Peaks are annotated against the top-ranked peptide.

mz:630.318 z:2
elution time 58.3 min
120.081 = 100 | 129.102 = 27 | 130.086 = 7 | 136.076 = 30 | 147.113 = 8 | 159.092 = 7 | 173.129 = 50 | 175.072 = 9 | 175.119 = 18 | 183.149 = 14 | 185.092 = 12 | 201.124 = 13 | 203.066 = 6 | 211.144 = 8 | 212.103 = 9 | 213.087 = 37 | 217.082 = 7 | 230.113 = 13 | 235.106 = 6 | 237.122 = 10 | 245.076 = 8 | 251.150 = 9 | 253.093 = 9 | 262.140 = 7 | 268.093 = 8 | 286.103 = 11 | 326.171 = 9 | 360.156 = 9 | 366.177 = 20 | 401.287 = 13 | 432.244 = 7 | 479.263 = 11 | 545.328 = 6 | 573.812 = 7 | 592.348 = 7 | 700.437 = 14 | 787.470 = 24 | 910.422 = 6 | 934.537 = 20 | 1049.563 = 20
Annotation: 237.122: y(2) | 203.066: b(2) | 910.422: b(8) | 286.103: b(3)-H2O | 175.072: a(2) | 366.177: internal LDH | 479.263: internal LLDH | 120.081: immonium F
Putative peptide: DSTQLLDHLFA
Conf.: 0.50
Not ruled out: anything else - 0.50
Neutral mass: 1258.621 Da

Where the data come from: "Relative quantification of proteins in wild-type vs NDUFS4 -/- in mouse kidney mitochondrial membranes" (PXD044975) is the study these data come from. Derived from Mus musculus. Sample conditions: material: kidney mitochondrial membranes; genotype: wild type; health: healthy; time: age 4-5 weeks. The sample was digested using trypsin. The mass spectrometer used was Q Exactive HF, with HCD as the fragmentation method.